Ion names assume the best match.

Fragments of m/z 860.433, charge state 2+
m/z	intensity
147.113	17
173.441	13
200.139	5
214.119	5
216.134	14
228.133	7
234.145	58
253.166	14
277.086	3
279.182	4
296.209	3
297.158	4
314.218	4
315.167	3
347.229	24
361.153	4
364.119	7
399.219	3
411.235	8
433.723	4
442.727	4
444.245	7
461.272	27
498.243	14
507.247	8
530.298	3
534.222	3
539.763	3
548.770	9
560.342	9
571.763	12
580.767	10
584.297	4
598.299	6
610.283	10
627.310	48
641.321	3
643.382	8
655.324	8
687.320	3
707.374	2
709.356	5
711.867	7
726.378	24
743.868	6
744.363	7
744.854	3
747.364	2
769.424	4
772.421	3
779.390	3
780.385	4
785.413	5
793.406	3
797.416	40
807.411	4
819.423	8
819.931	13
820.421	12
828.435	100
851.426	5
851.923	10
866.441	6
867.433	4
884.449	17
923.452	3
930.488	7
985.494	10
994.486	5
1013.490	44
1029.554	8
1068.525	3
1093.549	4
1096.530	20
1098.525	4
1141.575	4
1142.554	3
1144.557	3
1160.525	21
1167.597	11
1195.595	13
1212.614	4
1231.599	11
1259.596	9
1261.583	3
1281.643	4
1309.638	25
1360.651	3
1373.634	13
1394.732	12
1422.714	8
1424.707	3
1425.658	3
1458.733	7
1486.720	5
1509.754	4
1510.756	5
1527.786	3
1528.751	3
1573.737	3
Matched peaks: y1 +K (147.11); y2 +S (234.15); y3 +L (347.23); y4 +N (461.27); y5 +V (560.34); y6 +M[Oxidation] (707.37); y8 +SE (923.45); y9 +A (994.49); y10 +V (1093.55); y12 +TD (1309.64); y12++ (655.32); b2 +[Delta:H(2)C(2)]-IR (296.21); b3 +D (411.24); b5 +TD (627.31); b6 +V (726.38); b7 +A (797.42); b8 +S (884.45); b8++ (442.73); b9 +E (1013.49); b9++ (507.25); b10 +M[Oxidation] (1160.53); b10++ (580.77); b11 +V (1259.60); b12 +N (1373.63); b12++ (687.32); b13 +L (1486.72); b13++ (743.87); b14 +S (1573.74); y2-H2O (216.13); y4-NH3 (444.25); y6-CH4SO (643.38); y7-CH4SO (772.42); y9-CH4SO (930.49); y10-CH4SO (1029.55); y13-CH4SO (1360.65); b2-NH3 (279.18); b5-NH3 (610.28); b6-NH3 (709.36); b7-NH3 (780.39); b8-H2O (866.44); b8-H2O++ (433.72); b9-H2O++ (498.24); b10-CH4SO (1096.53); b10-H2O++ (571.76); b11-CH4SO (1195.60); b13-CH4SO (1422.71); b14-CH4SO (1509.75); a7 (769.42); a9 (985.49); a11 (1231.60); a13 (1458.73); parent-CH4SO++ (828.44); parent-H2O++ (851.43); parent-NH3++ (851.92); int(NL-CO) (200.14); int(VN) (214.12); int(NL) (228.13); int(EM[Oxidation]) (277.09); int(NLS-H2O) (297.16); int(NLS) (315.17); int(M[Oxidation]VN) (361.15); int(SEM[Oxidation]) (364.12); b13++ isotope (744.36); b14-CH4SO isotope (1510.76)
Candidates:
1. [Delta:H(2)C(2)]-IRDTDVASEM[Oxidation]VNLSK (confidence 85%)
Mods: an acetaldehyde adduct on the N-terminus and oxidation on M10; Explained intensity: 81%; Backbone bonds with an ion: 12 of 14; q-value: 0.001; Species: Clostridioides difficile; Precursor neutral mass: 1718.851 Da

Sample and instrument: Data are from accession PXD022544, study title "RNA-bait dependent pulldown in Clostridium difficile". Organism(s): Clostridioides difficile 630. Recorded for this sample: strain: 630; material: cell lysate; extract: RNA-bait pull-down eluate (streptavidin beads). Proteins were digested with trypsin. Instrument and fragmentation method: Orbitrap Fusion, HCD.